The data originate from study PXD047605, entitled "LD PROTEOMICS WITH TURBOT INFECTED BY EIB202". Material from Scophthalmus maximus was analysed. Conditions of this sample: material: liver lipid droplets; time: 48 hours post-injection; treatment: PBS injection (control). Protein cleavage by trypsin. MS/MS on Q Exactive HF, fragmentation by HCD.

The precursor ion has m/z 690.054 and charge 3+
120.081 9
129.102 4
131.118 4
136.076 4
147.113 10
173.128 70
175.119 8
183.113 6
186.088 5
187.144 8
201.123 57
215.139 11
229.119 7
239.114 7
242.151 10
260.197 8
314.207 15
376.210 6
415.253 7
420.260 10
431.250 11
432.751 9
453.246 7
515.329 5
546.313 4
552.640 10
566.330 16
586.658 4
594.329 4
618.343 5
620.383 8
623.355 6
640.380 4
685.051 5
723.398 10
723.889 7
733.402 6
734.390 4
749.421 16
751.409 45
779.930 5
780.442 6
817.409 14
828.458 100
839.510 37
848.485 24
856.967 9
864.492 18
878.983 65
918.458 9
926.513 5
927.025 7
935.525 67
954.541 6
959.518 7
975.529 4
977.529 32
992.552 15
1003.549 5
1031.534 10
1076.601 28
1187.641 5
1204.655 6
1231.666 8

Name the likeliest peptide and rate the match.
#1 THTLLGQLQVEVENFVLK (99%)

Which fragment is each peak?
120.081 immonium F | 129.102 y(1)-H2O | 147.113 y(1) | 239.114 b(2) | 260.197 y(2) | 376.210 b(7) 2+ | 432.751 b(8) 2+ | 453.246 b(4) | 546.313 b(10) 2+ | 566.330 b(5) | 620.383 y(5) | 623.355 b(6) | 723.398 y(12) 2+ | 733.402 b(7)-H2O | 734.390 b(7)-NH3 | 749.421 y(6) | 751.409 b(7) | 848.485 y(7) | 864.492 b(8) | 959.518 y(8)-H2O | 975.529 b(9)-NH3 | 977.529 y(8) | 992.552 b(9) | 1076.601 y(9) | 1187.641 y(10)-NH3 | 1204.655 y(10)

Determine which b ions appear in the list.
b2, b4, b5, b6, b7, b8, b9 and b10.

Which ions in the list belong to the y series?
y1, y2, y5, y6, y7, y8, y9, y10 and y12.

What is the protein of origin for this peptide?
Vacuolar protein sorting-associated protein 52 homolog (SMAX5B_003167, A0A2U9CX46), residues 535 to 552; the same sequence is also encoded elsewhere (other genes: 1).

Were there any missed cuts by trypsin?
Missed cleavages: none.